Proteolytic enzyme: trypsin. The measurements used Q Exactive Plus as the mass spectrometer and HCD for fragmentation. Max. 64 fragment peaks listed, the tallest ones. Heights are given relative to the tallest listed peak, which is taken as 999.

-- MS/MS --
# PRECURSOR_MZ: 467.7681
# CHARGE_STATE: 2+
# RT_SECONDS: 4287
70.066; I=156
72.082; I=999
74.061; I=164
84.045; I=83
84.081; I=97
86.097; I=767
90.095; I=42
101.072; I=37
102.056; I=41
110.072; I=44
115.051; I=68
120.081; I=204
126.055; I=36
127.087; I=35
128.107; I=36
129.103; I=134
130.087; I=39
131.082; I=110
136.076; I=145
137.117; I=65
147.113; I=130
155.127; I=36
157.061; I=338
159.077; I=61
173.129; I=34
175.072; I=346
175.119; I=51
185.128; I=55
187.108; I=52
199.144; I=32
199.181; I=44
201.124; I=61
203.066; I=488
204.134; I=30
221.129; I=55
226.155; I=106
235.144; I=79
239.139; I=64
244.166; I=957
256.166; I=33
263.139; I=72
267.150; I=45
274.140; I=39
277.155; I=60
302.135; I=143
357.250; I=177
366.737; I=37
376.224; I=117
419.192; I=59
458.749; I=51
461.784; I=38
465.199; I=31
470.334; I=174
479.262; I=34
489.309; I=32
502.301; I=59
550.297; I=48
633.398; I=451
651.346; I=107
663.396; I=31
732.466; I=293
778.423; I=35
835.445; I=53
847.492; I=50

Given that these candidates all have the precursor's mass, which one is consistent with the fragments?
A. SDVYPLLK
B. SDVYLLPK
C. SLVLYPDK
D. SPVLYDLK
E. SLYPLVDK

SDVYLLPK, choice B.

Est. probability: 0.99
Annotation:
imm(P)	70.066
imm(V)	72.082
imm(K-NH3)	84.081
imm(L/I)	86.097
y1-H2O	129.103
y1-NH3	130.087
imm(Y)	136.076
y1	147.113
a2	175.072
b2	203.066
y2-H2O	226.155
int(VY-CO)	235.144
y2	244.166
int(VY)	263.139
a3	274.140
int(YL)	277.155
b3	302.135
y3	357.250
y6++	366.737
int(VYL)	376.224
b4	465.199
y4	470.334
int(VYLL)	489.309
y5	633.398
y6	732.466
y7	847.492